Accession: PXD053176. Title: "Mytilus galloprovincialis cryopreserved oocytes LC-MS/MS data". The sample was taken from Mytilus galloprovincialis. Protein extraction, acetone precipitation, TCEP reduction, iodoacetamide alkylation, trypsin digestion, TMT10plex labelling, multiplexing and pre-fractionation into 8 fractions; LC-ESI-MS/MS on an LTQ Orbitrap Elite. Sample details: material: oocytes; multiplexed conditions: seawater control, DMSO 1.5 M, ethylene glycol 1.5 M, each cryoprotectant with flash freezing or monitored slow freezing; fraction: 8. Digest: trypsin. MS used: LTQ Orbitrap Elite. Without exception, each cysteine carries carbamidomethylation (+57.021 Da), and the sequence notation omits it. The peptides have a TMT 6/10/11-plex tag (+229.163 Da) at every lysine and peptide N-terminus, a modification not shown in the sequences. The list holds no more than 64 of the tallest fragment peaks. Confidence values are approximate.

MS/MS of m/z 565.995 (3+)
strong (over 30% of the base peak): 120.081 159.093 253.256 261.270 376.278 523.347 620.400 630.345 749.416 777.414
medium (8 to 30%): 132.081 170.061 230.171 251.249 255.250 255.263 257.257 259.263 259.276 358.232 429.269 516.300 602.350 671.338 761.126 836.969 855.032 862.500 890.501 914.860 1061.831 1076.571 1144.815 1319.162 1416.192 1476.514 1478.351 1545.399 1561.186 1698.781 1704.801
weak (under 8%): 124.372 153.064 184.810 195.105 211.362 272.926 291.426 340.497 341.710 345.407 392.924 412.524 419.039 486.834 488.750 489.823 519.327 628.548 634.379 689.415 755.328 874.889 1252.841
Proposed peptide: QASNFLWPFK 99%
Modified residues: only the fixed ones | Formula: C77[13C]8H124N16[15N]2O18 | Theoretical neutral mass: 1694.9550 Da | Share of listed intensity explained: 55% | Bonds covered: 9 of 9 | From protein: Large ribosomal subunit protein uL30 (MGAL_10B033177, A0A8B6E6I0) | Location: 211-220 | Taxon: Mytilus galloprovincialis | Precursor neutral mass: 1694.963 Da | Order not shown by the fragments: none
Assigned peaks: 376.278 = y1+, 523.347 = y2+, 620.400 = y3+, 358.232 = b1+, 429.269 = b2+, 516.300 = b3+, 630.345 = b4+, 777.414 = b5+, 890.501 = b6+, 1076.571 = b7+, 602.350 = a4+, 749.416 = a5+, 862.500 = a6+, 120.081 = imm F, 159.093 = imm W, 230.171 = tag ion